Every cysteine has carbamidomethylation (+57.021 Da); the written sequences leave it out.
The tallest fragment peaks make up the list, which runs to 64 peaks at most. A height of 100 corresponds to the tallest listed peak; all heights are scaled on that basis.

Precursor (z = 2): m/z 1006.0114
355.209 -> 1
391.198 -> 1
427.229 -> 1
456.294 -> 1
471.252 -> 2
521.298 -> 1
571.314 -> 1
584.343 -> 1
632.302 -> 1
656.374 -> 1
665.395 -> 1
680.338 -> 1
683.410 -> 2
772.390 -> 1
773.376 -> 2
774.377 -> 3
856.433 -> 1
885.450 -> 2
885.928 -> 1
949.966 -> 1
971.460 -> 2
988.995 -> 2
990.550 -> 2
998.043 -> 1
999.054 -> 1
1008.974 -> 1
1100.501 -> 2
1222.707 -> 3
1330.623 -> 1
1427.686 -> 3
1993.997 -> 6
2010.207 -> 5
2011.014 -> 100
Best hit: LQQTLVDIEDNFEKYR
Conf.: probable, 90%
Formula: C89H139N23O30; Error: +1.2 ppm; Cleavages seen: 7 of 15; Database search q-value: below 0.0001; Taxon: Flavobacterium johnsoniae
Labelled peaks:
856.433,y6
971.460,y7
1100.501,y8
1427.686,y11
885.450,y14 2+
471.252,b4
584.343,b5
683.410,b6
665.395,b6-H2O
2011.014,precursor

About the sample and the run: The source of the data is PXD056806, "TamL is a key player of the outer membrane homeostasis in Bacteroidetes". The sample comes from Flavobacterium johnsoniae. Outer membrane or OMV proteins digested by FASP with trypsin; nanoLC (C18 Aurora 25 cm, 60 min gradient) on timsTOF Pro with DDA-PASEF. Experimental condition: medium: CYE medium. The protein sample was treated with trypsin for digestion. Instrument | timsTOF Pro.